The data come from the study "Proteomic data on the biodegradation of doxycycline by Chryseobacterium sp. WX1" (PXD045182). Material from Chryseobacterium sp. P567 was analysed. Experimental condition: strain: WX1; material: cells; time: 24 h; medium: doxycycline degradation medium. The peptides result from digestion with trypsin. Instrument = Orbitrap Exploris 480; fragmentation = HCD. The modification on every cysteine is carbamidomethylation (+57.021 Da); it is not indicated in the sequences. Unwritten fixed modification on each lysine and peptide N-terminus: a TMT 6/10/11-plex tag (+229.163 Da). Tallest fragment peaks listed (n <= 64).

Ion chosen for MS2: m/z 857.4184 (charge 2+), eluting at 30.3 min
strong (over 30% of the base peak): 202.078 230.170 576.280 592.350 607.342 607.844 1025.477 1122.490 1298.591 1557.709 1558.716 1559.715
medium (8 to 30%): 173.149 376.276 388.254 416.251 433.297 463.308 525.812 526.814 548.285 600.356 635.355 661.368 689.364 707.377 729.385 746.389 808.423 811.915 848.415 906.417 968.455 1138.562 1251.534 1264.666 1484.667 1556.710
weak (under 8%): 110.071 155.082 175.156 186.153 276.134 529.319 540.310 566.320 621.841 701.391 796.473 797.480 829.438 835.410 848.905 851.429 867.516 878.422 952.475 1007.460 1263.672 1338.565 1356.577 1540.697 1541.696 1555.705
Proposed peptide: WCLGCTDESK
P(correct): 99%
Formula: C67[13C]8H118N16[15N]2O23S2 | Error: -2.6 ppm | Explained intensity: 50% | Bonds covered: 9 of 9 | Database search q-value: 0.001 | Measured neutral mass: 1712.822 Da | Residues the ladder does not order: none
Matched peaks: whole tag (230.170) | y1 (376.276) | a1 (388.254) | b1 (416.251) | y2 (463.308) | a2 (548.285) | b2 (576.280) | y3 (592.350) | a3 (661.368) | b3 (689.364) | y4 (707.377) | b4 (746.389) | y5 (808.423) | parent-H2O(2+) (848.415) | parent-NH3(2+) (848.905) | a5 (878.422) | b5 (906.417) | y6 (968.455) | b6 (1007.460) | y7 (1025.477) | b7 (1122.490) | y8 (1138.562) | b8 (1251.534) | y9 (1298.591) | b9 (1338.565)